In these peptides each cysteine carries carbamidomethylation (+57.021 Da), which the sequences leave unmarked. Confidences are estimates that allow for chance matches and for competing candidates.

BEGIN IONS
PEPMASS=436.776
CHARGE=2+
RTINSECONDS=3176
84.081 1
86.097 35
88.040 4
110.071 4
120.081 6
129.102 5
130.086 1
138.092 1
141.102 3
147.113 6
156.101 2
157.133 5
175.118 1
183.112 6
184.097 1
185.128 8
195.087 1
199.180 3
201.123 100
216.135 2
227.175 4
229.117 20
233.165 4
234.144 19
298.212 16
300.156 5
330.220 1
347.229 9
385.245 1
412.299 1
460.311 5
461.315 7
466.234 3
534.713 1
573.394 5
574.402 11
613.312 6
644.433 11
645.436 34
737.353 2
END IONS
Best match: DLALLISK, 99%
Mods: none
Calculated monoisotopic mass: 871.5379 Da
Cleavages seen: 6 of 7
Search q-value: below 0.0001
Observed mass: 871.537 Da
Marked peaks:
- 147.113: y1
- 234.144: y2
- 347.229: y3
- 460.311: y4
- 573.394: y5
- 644.433: y6
- 229.117: b2
- 300.156: b3
- 129.102: y1-H2O
- 130.086: y1-NH3
- 216.135: y2-H2O
- 88.040: a1
- 201.123: a2
- 157.133: internal LA-CO
- 185.128: internal LA
- 199.180: internal LL-CO
- 227.175: internal LL
- 298.212: internal LAL
- 84.081: imm K-NH3
- 86.097: imm L/I

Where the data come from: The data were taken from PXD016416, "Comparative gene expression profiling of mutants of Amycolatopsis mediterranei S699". The specimen is from Amycolatopsis mediterranei S699. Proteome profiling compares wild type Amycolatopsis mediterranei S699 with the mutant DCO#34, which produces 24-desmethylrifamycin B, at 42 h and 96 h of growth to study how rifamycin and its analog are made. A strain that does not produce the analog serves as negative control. Recorded for this sample: material: cells. Protein cleavage by trypsin. These spectra were measured on Q Exactive.